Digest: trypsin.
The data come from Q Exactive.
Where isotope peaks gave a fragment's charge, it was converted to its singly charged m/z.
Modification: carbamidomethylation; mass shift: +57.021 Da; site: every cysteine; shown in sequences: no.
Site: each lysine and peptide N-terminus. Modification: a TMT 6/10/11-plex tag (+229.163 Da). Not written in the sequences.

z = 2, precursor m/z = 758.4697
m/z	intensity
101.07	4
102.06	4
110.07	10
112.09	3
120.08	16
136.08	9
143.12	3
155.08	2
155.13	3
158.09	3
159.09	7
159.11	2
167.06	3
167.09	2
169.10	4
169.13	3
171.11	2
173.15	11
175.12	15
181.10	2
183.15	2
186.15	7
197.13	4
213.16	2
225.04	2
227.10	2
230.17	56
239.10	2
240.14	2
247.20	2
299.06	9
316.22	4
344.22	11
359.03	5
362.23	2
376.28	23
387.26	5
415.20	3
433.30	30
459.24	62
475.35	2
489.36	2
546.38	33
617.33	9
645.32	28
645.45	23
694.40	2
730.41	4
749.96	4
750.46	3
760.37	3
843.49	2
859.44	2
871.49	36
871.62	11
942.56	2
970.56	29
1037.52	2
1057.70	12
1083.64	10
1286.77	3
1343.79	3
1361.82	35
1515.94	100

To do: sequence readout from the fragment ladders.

The precursor m/z of 758.4697 at charge 2+ translates to a neutral mass of 1514.925 Da.

From the C-terminus, the y series, with water plus one proton (19.018) as its origin:
y1 376.28: +357.26 = K(+229.16)
y2 433.30: +57.02 = G
y3 546.38: +113.08 = L/I
y4 645.45: +99.07 = V
y6 871.62: +226.17 = a mass that would fit L/I + L/I
y7 1057.70: +186.08 = W
Going from the last y ion to the whole peptide (MH+): 458.23 = possibly D + N, after taking off the terminal +229.16 (order not shown)

b series from the N-terminal end, starting value H+ (1.007):
b1 344.22: +343.21 = N with the terminal +229.16
b2 459.24: +115.02 = D
b3 645.32: +186.08 = W
b5 871.49: +226.17 = a mass that would fit L/I + L/I
b6 970.56: +99.07 = V
b7 1083.64: +113.08 = L/I
What remains between the final b ion and the whole peptide (MH+, less water)? 414.28 = possibly G + K(+229.16) (order not shown)

These steps get as far as NDW[226.17]VLGK, leaving the gaps open. Read L as L or I.

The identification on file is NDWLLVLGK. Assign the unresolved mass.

LL accounts for the 226.17 gap (calc. 226.168).
The whole peptide comes to 1514.923 Da, against 1514.925 measured.

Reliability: near certain
Assigned peaks: y1 376.28, y2 433.30, y3 546.38, y4 645.45, y6 871.62, y7 1057.70, b1 344.22, b2 459.24, b3 645.32, b5 871.49, b6 970.56, b7 1083.64, a1 316.22, a3 617.33, a5 843.49, a6 942.56, precursor-NH3 2+ 749.96, precursor 1515.94, int. LG-CO 143.12, int. LG 171.11, int. LV 213.16, int. DWL 415.20, immonium W 159.09, cleaved tag 230.17